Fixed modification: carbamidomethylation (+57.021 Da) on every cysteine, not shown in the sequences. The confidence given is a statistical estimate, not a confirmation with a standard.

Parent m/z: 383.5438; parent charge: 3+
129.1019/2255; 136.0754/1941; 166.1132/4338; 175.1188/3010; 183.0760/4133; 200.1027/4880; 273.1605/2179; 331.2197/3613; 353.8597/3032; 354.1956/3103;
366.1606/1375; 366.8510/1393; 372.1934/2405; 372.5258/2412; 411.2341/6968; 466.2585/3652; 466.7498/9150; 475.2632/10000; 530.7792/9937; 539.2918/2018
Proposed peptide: AQQYIVDRR, probability 0.99
PTMs: none
Formula: C49H81N17O15
Mass error: -0.2 ppm
Matched intensity: 80%
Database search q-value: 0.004
Observed mass: 1147.610 Da
Residues the ladder does not order: Y4-I5, V6-D7
What each peak is: 136.0754 [immonium Y], 166.1132 [y_2(2+)], 175.1188 [y_1], 183.0760 [b_2-NH3], 200.1027 [b_2], 273.1605 [y_4(2+)], 331.2197 [y_2], 411.2341 [y_6(2+)], 466.2585 [y_7-H2O(2+)], 466.7498 [y_7-NH3(2+)], 475.2632 [y_7(2+)], 530.7792 [y_8-NH3(2+)], 539.2918 [y_8(2+)]

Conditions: The sample: material: biological traces on historical clothing; extract: SDS-PAGE single band, trypsin digest. Digestion protease: trypsin. MS used: Orbitrap Astral.